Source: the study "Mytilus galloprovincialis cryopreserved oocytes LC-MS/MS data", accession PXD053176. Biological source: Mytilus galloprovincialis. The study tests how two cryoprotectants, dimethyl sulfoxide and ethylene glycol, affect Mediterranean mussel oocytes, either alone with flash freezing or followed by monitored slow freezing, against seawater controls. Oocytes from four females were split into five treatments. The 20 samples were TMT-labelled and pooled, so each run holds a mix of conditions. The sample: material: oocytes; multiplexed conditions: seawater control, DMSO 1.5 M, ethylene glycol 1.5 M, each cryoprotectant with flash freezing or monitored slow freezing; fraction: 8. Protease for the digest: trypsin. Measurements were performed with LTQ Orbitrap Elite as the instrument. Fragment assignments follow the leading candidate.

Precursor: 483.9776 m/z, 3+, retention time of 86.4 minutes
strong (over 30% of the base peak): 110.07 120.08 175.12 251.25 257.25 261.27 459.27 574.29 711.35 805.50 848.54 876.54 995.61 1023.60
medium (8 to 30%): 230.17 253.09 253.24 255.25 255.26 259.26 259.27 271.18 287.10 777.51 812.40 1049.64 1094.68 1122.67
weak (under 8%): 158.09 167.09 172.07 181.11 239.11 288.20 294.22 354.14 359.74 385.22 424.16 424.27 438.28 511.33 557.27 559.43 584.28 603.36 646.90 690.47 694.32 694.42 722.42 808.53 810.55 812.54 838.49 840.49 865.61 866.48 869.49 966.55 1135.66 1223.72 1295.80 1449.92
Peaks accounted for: 175.12 (y1 +R), 288.20 (y2 +L), 294.22 (b1^2 +(tmt)-K(tmt)), 1049.64 (b5), 158.09 (y1-NH3), 271.18 (y2-NH3), 559.43 (a1), 1449.92 (precursor), 120.08 (Imm-F), 230.17 (intact tag)
Ranking:
1. (tmt)-K(tmt)FVSEILR - probable
PTMs: a TMT 6/10/11-plex tag on the N-terminus and a TMT 6/10/11-plex tag on K1
Molecular formula: C62[13C]8H118N14[15N]2O16
Monoisotopic mass: 1448.9121 Da
Mass error: -0.8 ppm
Bonds covered: 4 of 7
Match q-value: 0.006
Source protein: V-type proton ATPase subunit a (MGAL_10B027985, A0A8B6DAR5)
Protein positions: 51-58
Observed mass: 1448.911 Da
Order not fixed by the main ion series: F2-E5
Probably co-isolated: (tmt)-K(tmt)MSAFVTHDGNLR/4 at m/z 484.27, with 459.27 (y4), 574.29 (y5), 711.35 (y6), 805.50 (b3), 812.40 (y7), 876.54 (b4), 1023.60 (b5), 1122.67 (b6), 1223.72 (b7)